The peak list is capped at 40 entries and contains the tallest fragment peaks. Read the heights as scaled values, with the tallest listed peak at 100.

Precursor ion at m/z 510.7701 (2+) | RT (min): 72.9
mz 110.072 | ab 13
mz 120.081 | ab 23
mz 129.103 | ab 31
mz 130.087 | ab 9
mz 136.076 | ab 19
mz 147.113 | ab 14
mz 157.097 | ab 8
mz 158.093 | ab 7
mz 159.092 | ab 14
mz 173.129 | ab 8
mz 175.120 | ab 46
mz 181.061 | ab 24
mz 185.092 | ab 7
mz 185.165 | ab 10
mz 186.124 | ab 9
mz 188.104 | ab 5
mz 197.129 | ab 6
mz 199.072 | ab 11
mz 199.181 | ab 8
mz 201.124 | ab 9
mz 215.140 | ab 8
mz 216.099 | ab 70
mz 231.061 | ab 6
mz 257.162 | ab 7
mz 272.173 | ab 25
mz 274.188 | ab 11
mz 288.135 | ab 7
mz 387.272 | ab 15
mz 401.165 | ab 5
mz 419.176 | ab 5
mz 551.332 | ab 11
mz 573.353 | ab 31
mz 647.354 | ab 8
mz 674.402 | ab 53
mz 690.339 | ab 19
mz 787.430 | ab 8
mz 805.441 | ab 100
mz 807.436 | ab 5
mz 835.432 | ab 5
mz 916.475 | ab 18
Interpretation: SQMTWIVR
Conf.: high
Competing matches: n/a
Formula: C45H73N13O12S
Calculated mass: 1019.5222 Da
Bonds covered: 6 of 7
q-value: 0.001
From protein: Aspartate aminotransferase (A0A8R1WID8)
Position in protein: 279-286
Protein's organism: Bombyx mori
Marked peaks: {"y1-NH3": 158.093, "imm(W)": 159.092, "y1": 175.120, "a2": 188.104, "b2-NH3": 199.072, "b2": 216.099, "y2-NH3": 257.162, "y2": 274.188, "int TW": 288.135, "y3": 387.272, "int MTW-H2O": 401.165, "int MTW": 419.176, "y4": 573.353, "y5": 674.402, "y6-H2O": 787.430, "y6": 805.441, "y7-NH3": 916.475}

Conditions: The sample was sourced from Bombyx mori. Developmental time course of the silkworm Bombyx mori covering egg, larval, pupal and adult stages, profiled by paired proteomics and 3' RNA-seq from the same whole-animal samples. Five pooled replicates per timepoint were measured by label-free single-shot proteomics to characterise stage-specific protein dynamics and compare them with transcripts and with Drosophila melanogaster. Sample details: material: whole animal; time: pupa, day 3 post-pupation; stage: pupa. The digest was prepared with trypsin. Fragmentation by HCD; spectra measured on Orbitrap Exploris 480.